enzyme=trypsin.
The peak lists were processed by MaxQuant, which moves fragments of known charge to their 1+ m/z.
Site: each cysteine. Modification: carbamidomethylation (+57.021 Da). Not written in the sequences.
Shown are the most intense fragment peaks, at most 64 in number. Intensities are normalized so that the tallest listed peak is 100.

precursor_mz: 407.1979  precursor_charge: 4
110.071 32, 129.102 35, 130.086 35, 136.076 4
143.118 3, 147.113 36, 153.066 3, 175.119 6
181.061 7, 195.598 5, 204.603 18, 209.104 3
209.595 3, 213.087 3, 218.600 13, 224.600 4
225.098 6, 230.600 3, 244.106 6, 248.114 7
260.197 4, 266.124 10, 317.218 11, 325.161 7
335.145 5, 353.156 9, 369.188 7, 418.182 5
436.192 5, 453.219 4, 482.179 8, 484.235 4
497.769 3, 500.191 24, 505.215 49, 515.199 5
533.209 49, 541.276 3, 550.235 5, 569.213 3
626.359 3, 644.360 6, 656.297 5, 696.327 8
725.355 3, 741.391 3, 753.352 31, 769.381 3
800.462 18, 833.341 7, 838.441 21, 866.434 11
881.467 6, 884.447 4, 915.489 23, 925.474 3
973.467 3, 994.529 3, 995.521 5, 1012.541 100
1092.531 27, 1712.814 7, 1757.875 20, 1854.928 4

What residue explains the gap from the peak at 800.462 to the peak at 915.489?
Taking the difference yields 115.027, in agreement with aspartate (D), residue mass 115.027.

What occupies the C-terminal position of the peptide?
Lysine, K.

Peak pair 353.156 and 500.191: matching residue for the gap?
A difference of 147.035 is observed; it matches methionine (M) with oxidation, residue mass 147.035.

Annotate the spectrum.
H immonium (110.071); y1-H2O (129.102); y1-NH3 (130.086); y1 (147.113); int. AH (209.104); int. PD (213.087); int. HS (225.098); b3-H2O (248.114); y2 (260.197); b3 (266.124); y3 (317.218); a4 (325.161); b4-H2O (335.145); b4 (353.156); int. PDR (369.188); b5-CH4SO (436.192); b5-H2O (482.179); y9-H2O++ (497.769); b5 (500.191); b6-CH4SO (550.235); y6 (644.360); int. PDRPTE (696.327); y7 (800.462); y8 (915.489); y9-H2O (994.529); y9-NH3 (995.521); y9 (1012.541)

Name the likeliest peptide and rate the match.
1) GAHSM(+15.99)NPDRPTEGLK (secure, 99%)

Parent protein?
Nucleolar GTP-binding protein 2 (SFRICE_030106, A0A2H1WTS7, Spodoptera frugiperda), residues 19 to 33 (not unique: other genes encoding it, 1).

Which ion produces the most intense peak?
The peak at m/z 1012.541 is the ion y9, which here means the last 9 residues (PDRPTEGLK), charge 1+.

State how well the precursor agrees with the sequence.
The calculated m/z is 407.1980, so the error is -0.2 ppm.

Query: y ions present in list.
y1, y2, y3, y6, y7, y8 and y9.